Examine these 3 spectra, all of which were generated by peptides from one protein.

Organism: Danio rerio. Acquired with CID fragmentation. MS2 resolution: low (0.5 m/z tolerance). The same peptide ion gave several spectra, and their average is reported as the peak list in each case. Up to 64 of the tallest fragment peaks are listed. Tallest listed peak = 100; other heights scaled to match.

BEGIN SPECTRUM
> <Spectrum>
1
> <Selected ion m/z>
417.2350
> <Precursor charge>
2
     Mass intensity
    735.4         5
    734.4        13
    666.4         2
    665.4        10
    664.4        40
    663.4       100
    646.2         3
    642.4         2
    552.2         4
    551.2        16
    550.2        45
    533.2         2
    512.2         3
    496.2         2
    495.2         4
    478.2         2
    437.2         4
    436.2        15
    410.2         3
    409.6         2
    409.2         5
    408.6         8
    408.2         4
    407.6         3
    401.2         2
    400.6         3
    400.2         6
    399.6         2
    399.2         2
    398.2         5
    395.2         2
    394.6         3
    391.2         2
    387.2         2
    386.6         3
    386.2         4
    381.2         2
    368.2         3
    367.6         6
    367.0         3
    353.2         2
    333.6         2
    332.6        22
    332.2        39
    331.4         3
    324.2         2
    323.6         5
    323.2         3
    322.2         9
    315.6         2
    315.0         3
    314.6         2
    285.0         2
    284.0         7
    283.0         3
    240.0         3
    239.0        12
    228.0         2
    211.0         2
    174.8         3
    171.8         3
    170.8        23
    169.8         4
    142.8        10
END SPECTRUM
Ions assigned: 322.2: y2 +FR, 436.2: y3 +N, 550.2: y4 +N, 663.4: y5 +L, 332.2: y5^2, 734.4: y6 +A, 398.2: b4, 512.2: b5 +N, 533.2: y4-NH3, 381.2: b4-NH3, 495.2: b5-NH3, 437.2: y3 13C, 496.2: b5-NH3 13C, 551.2: y4 13C, 664.4: y5 13C, 735.4: y6 13C
Rank 1: VALNNFR, probability 0.99

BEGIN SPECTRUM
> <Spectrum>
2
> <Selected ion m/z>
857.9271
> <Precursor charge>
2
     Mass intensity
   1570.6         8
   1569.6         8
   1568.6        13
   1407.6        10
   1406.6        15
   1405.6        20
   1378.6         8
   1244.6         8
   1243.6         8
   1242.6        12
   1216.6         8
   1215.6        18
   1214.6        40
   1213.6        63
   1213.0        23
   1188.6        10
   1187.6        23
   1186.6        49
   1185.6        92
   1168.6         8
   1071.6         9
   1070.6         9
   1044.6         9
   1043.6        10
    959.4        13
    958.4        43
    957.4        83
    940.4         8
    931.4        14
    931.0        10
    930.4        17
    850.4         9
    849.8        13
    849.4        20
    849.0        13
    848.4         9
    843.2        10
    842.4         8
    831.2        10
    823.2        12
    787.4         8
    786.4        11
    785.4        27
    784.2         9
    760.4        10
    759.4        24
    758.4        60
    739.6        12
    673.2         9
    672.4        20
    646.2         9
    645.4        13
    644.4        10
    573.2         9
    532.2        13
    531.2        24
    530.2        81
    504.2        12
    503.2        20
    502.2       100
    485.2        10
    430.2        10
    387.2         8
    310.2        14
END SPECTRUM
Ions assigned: 310.2: y2 +YK, 530.2: y4 +GY, 645.4: y5 +D, 758.4: y6 +I, 930.4: y8 +GD, 1043.6: y9 +I, 1213.6: y11 +AV, 387.2: b3 +RVM, 502.2: b4 +D, 573.2: b5 +A, 672.4: b6 +V, 785.4: b7 +I, 842.4: b8 +G, 957.4: b9 +D, 1070.6: b10 +I, 1185.6: b11 +D, 1242.6: b12 +G, 1405.6: b13 +Y, 1568.6: b14 +Y, 485.2: b4-NH3, 940.4: b9-NH3, 1168.6: b11-NH3, 644.4: a6, 849.0: parent-H2O^2, 503.2: b4 13C, 531.2: y4 13C, 759.4: y6 13C, 786.4: b7 13C, 958.4: b9 13C, 1186.6: b11 13C, 1214.6: y11 13C, 1243.6: b12 13C, 1406.6: b13 13C, 1569.6: b14 13C
Rank 1: RVMDAVIGDIDGYYK, probability 0.99

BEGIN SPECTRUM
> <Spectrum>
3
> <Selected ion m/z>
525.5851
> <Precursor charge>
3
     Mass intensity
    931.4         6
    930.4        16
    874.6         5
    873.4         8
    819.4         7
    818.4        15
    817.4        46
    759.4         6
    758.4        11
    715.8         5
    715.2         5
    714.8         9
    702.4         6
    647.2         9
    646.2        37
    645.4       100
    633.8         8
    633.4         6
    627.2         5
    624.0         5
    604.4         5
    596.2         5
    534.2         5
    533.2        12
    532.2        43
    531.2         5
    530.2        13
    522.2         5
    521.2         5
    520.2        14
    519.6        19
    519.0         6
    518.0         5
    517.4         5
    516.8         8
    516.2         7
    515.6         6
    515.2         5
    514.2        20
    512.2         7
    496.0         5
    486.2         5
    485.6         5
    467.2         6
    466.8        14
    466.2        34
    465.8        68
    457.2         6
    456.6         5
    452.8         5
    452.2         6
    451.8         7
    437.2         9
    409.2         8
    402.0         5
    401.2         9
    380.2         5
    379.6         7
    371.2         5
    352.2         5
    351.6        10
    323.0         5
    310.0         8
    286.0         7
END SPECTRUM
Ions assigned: 530.2: y4, 758.4: y6 +ID, 873.4: y7 +D, 437.2: y7^2, 532.2: b5, 702.4: b7 +IG, 351.6: b7^2, 817.4: b8 +D, 409.2: b8^2, 714.8: b13^2, 512.2: y4-H2O, 465.8: y8^2 or b9^2, 514.2: b5-H2O or b10-H2O^2, 645.4: b6 or y5, 930.4: y8 or b9, 519.6: parent-H2O^3, 531.2: y4 13C, 533.2: b5 13C, 759.4: y6 13C, 818.4: b8 13C, 874.6: y7 13C
Rank 1: VM[+15.9949]DAVIGDIDGYYK, probability 0.99

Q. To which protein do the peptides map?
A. Myoglobin (mb, Q6VN46).

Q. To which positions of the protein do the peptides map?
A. VALNNFR (95-101), RVMDAVIGDIDGYYK (127-141), VMDAVIGDIDGYYK (128-141).

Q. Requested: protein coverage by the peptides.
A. Residues covered: 22; residues in the protein: 147; coverage: 15%.